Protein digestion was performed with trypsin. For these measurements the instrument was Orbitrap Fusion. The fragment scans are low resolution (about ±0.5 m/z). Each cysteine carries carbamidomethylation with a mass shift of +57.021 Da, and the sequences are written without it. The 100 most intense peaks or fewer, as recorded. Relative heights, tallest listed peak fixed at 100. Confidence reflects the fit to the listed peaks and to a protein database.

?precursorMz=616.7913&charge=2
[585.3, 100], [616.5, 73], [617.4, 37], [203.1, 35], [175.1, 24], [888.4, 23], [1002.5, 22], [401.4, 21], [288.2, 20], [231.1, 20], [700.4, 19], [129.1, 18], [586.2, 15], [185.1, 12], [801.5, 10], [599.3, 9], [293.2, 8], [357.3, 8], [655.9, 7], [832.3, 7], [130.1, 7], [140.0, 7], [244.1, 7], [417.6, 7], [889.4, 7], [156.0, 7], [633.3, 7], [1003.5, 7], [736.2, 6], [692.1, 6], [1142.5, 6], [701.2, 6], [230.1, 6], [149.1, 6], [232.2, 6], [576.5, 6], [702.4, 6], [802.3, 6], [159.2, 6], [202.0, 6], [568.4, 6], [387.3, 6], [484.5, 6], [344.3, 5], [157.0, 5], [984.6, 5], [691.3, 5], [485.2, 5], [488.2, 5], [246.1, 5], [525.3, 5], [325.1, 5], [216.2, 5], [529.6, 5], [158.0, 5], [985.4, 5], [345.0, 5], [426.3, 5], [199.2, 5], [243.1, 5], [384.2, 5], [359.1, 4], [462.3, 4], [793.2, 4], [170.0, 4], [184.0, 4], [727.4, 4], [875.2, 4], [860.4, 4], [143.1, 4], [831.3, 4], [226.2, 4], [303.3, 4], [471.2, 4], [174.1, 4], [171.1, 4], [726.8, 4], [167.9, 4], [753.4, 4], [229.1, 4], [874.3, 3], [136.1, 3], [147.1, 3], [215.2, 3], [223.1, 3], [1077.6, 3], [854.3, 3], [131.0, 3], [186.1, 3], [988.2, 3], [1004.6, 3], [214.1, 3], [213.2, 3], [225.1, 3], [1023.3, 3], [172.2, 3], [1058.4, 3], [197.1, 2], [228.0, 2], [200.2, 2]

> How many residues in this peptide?
11 amino acid residues.

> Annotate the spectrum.
175.1 -> y1+; 203.1 -> a2+; 213.2 -> b2-H2O+; 231.1 -> b2+; 288.2 -> y2+; 293.2 -> y5++; 401.4 -> y7++; 568.4 -> y5-NH3+; 585.3 -> y5+; 586.2 -> y5+ M+1; 700.4 -> y6+; 801.5 -> y7+; 802.3 -> y7+ M+1; 888.4 -> y8+; 889.4 -> y8+ M+1; 1002.5 -> y9+; 1003.5 -> y9+ M+1; 1058.4 -> b10+

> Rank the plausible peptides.
TENSTDPAELR, probability 0.99

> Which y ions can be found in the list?
y1, y2, y5, y6, y7, y8 and y9.

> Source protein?
inositol-phosphate phosphatase (suhB, I7FCA6), residues 2 to 12.

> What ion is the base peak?
Peak at m/z 585.3, assigned y5+: the last 5 residues (PAELR), charge 1+.

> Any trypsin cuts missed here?
No.